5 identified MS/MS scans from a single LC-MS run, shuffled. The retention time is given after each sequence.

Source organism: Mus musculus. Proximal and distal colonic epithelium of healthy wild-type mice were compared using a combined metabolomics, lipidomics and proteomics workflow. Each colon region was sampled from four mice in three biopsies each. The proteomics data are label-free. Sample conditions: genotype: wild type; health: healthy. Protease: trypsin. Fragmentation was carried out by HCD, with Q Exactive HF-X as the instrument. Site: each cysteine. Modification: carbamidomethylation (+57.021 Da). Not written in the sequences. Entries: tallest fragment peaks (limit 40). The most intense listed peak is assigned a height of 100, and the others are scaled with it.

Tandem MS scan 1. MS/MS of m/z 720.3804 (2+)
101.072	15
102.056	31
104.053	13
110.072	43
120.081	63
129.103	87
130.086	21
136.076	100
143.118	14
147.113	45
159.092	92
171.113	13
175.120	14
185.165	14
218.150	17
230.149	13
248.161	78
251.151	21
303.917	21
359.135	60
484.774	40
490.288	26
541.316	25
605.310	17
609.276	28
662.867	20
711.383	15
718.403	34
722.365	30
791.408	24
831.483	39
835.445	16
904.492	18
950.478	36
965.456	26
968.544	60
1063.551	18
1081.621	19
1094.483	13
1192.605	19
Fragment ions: 102.056: imm E, 110.072: imm H, 129.103: y1-H2O, 130.086: y1-NH3, 147.113: y1, 159.092: imm W, 230.149: y2-H2O, 248.161: y2, 251.151: int(LH), 359.135: b3, 484.774: y8²⁺, 490.288: y4, 541.316: y9²⁺, 605.310: y5, 609.276: b5, 662.867: y11²⁺, 711.383: p-H2O²⁺, 718.403: y6, 722.365: b6, 831.483: y7, 835.445: b7, 950.478: b8, 968.544: y8, 1063.551: b9, 1081.621: y9, 1192.605: b10
Matches: {"DGWLHLLDIETK": "99%"}
RT: 104.4 min

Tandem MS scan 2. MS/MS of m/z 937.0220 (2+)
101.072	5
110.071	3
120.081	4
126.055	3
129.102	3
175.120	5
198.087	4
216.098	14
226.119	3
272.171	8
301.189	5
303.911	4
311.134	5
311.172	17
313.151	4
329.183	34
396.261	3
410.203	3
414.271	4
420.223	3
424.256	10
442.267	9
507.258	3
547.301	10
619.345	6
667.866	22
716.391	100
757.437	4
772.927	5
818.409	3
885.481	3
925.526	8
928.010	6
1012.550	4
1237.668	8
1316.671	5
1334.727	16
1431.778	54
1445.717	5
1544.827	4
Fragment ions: 101.072: a1, 120.081: imm F, 175.120: y1, 198.087: b2-H2O, 216.098: b2, 226.119: int(PQ), 301.189: a3, 311.172: b3-H2O, 313.151: int(PQS), 329.183: b3, 410.203: int(PPQS), 414.271: a4, 420.223: int(PPPQ), 424.256: b4-H2O, 442.267: b4, 507.258: int(PPPQS), 547.301: y4, 619.345: y11²⁺, 667.866: y12²⁺, 716.391: y13²⁺, 757.437: y6, 772.927: y14²⁺, 925.526: y8, 928.010: p-H2O²⁺, 1012.550: y9, 1237.668: y11, 1334.727: y12, 1431.778: y13
Matches: {"QSILPPPQSPAPIPFQR": "99%"}
RT: 89.9 min

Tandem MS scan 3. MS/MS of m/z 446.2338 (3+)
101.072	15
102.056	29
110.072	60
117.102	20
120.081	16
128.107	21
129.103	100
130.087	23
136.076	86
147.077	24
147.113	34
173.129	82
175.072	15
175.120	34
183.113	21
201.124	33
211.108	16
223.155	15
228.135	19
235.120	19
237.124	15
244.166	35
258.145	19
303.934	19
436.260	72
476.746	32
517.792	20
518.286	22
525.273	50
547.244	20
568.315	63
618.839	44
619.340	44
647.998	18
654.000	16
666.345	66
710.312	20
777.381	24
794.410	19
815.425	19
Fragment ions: 101.072: imm Q, 102.056: imm E, 110.072: imm H, 129.103: y1-H2O, 130.087: y1-NH3, 147.077: a2, 147.113: y1, 175.072: b2, 244.166: y2, 476.746: y8²⁺, 525.273: y9²⁺, 815.425: y7
Matches: {"SSLPHSQENLPK": "99%"}
RT: 39.3 min

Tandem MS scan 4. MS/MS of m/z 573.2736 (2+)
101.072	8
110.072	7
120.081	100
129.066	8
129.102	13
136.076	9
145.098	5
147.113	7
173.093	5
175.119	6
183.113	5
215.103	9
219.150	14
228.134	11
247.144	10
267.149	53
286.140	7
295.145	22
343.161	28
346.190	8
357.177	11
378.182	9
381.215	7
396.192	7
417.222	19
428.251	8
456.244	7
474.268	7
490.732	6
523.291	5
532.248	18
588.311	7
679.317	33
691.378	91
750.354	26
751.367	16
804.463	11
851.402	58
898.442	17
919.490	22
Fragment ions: 120.081: imm F, 145.098: int(TA-CO), 173.093: int(TA), 175.119: y1, 267.149: a2, 295.145: b2, 378.182: b3-H2O, 396.192: b3, 417.222: y4, 490.732: y9-H2O²⁺, 532.248: y5, 679.317: y6, 750.354: y7, 851.402: y8
Matches: {"FFTAFDANGR": "99%"}
RT: 73.2 min

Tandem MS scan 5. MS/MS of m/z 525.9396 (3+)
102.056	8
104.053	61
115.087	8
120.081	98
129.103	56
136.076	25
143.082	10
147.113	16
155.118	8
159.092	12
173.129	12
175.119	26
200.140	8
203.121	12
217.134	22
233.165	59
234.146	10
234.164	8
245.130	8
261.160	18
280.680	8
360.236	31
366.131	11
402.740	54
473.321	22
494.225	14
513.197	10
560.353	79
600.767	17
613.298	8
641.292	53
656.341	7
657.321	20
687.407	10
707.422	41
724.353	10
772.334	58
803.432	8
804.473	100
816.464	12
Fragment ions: 104.053: imm M, 120.081: imm F, 136.076: imm Y, 175.119: y1, 217.134: int(PF-CO), 245.130: int(PF), 280.680: y5²⁺, 360.236: y3, 366.131: int(SDY), 402.740: y7²⁺, 473.321: y4, 494.225: b4, 513.197: int(SDYF), 560.353: y5, 613.298: a5, 641.292: b5, 707.422: y6, 724.353: y12²⁺, 772.334: b6, 804.473: y7
Matches: {"KSDYFMPFSIGKR": "99%"}
RT: 76.5 min